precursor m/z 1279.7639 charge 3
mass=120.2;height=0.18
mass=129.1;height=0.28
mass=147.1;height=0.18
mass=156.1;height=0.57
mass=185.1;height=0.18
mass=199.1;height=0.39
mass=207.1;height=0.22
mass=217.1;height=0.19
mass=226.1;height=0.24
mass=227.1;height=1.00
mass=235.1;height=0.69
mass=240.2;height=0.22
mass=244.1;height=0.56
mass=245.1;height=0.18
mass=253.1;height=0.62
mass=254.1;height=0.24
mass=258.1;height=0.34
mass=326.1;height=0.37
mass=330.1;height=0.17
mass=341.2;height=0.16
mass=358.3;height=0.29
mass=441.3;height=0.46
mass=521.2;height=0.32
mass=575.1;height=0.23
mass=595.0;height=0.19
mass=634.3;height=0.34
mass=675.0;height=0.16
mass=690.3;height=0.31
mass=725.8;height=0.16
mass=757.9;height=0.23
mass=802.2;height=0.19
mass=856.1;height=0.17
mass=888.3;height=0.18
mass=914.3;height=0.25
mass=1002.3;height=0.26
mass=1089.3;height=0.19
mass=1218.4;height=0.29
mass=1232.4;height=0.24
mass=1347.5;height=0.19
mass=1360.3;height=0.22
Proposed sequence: none found

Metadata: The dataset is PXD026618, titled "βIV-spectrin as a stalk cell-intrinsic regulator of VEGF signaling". Organism: Mus musculus. Conditions of this sample: material: endothelial cells; extract: phosphopeptide enrichment, TiO2. Data were collected on Orbitrap Fusion Lumos. Low-resolution MS/MS; allow 0.5 m/z on fragment masses.